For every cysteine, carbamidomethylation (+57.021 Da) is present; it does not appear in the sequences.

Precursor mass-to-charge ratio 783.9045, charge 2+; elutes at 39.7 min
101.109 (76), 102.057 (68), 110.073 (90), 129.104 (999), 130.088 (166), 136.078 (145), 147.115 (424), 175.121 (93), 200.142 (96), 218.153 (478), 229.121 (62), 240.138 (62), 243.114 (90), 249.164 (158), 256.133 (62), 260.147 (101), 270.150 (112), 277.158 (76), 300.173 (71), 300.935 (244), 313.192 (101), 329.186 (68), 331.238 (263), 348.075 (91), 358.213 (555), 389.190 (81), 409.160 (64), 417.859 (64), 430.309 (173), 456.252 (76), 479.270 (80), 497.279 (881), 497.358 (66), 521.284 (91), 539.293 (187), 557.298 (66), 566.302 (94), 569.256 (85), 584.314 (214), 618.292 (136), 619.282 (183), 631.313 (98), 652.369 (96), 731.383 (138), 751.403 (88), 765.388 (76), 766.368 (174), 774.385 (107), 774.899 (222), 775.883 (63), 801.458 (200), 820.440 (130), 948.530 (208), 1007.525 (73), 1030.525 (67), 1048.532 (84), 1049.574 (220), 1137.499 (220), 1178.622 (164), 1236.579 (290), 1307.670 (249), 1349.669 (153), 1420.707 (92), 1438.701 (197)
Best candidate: KMEETFGNAEVIAK (very strong)
Precursor error: +11.8 ppm; Share of listed intensity explained: 51%; Bonds covered: 10 of 13; Stretches of unproven order: G7-E10
Ion assignments:
101.109 76 a1
102.057 68 immonium E
110.073 90 ?
129.104 999 y1-18
130.088 166 y1-17
136.078 145 ?
147.115 424 y1
175.121 93 ?
200.142 96 y2-18
218.153 478 y2
229.121 62 ?
240.138 62 ?
243.114 90 internal-GNA
249.164 158 ?
256.133 62 ?
260.147 101 b2
270.150 112 ?
277.158 76 ?
300.173 71 ?
300.935 244 ?
313.192 101 ?
329.186 68 ?
331.238 263 y3
348.075 91 ?
358.213 555 ?
389.190 81 b3
409.160 64 ?
417.859 64 ?
430.309 173 y4
456.252 76 ?
479.270 80 ?
497.279 881 ?
497.358 66 ?
521.284 91 ?
539.293 187 ?
557.298 66 ?
566.302 94 ?
569.256 85 b10^2
584.314 214 ?
618.292 136 ?
619.282 183 b5
631.313 98 ?
652.369 96 ?
731.383 138 ?
751.403 88 ?
765.388 76 ?
766.368 174 ?
774.385 107 ?
774.899 222 prec-18^2
775.883 63 ?
801.458 200 y8
820.440 130 ?
948.530 208 y9
1007.525 73 ?
1030.525 67 ?
1048.532 84 ?
1049.574 220 y10
1137.499 220 b10
1178.622 164 y11
1236.579 290 b11
1307.670 249 y12
1349.669 153 b12
1420.707 92 b13
1438.701 197 y13

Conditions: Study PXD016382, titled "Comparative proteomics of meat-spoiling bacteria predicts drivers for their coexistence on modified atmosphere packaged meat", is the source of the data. Conditions of this sample: material: bacterial cells; medium: meat simulation medium; time: exponential growth phase. Proteolysis: trypsin. Mass spectrometer Q Exactive HF-X, fragmentation HCD.